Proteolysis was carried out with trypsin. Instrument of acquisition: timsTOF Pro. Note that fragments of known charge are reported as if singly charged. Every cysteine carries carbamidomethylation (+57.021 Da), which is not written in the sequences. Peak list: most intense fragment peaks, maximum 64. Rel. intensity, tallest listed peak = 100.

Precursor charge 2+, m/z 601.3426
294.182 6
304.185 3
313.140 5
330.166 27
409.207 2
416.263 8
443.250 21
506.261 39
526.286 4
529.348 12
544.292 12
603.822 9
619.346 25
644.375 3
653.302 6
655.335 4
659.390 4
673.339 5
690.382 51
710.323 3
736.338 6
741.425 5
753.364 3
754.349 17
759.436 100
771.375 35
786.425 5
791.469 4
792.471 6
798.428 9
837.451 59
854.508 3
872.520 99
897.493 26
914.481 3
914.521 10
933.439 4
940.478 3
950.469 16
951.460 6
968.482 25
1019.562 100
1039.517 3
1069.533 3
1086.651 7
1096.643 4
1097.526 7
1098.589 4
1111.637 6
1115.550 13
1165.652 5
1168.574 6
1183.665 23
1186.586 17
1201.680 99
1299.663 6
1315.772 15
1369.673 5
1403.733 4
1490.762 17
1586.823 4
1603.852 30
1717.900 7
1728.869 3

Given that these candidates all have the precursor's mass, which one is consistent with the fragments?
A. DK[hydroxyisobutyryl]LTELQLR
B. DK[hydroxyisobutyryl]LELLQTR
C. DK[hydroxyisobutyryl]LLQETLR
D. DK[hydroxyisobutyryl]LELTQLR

Option A. b and y ions matched to peaks: 11 for A, 5 for B, 6 for C and 8 for D.

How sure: 0.90
Identified fragments:
313.140 b2-NH3
330.166 b2
416.263 y3
443.250 b3
526.286 b4-H2O
529.348 y4
544.292 b4
655.335 b5-H2O
673.339 b5
741.425 y6-H2O
759.436 y6
786.425 b6
854.508 y7-H2O
872.520 y7
914.481 b7
1086.651 y8
1201.680 parent